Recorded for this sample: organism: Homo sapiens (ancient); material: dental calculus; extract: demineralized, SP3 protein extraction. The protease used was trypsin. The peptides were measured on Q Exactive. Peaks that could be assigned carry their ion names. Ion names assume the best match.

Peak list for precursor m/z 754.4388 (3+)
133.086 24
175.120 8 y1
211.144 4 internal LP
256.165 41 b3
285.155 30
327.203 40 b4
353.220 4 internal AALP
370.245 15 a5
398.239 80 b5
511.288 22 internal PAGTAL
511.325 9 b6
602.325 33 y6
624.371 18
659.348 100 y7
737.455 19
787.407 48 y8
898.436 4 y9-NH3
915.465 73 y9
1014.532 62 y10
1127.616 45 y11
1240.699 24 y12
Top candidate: AAIAALPAGTALLLVQQGPTTGAR (almost certain)
Formula: C100H173N29O30
Precursor mass error: +1.9 ppm
Intensity explained: 87%
Backbone bonds with an ion: 12 of 23
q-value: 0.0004
Precursor neutral mass: 2260.295 Da